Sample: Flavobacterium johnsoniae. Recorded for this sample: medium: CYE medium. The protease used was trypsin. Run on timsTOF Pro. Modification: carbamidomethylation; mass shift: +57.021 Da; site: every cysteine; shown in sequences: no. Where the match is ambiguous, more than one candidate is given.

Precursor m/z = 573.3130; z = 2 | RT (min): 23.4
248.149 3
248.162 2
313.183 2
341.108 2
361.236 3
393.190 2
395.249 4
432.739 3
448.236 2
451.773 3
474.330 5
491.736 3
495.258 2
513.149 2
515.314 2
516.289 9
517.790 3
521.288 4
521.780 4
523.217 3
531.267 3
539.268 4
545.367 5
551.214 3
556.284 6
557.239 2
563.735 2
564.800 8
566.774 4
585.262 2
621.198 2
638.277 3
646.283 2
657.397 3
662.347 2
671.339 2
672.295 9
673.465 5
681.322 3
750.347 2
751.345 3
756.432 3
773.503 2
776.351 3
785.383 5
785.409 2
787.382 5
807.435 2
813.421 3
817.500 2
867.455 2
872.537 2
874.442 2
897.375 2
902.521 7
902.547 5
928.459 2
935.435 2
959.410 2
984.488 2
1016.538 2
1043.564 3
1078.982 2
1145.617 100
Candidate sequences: {"NENDKALITK": 0.99}
PTMs: none | Molecular formula: C48H84N14O18 | Monoisotopic mass: 1144.6088 Da | Error: +2.3 ppm | Explained intensity: 56% | Cleavages seen: 7 of 9 | Protein's organism: Flavobacterium johnsoniae | Observed mass: 1144.611 Da | Termini: one end was not made by the enzyme
Peak identities: prec (1145.617), b6 (672.295), y9(2+) (516.289), prec-NH3(2+) (564.800), y8 (902.521), y4 (474.330), y5 (545.367), y6 (673.465), b7 (785.383), y8(2+) (451.773), b9-NH3(2+) (491.736), y2 (248.162), b7(2+) (393.190), b3-NH3 (341.108)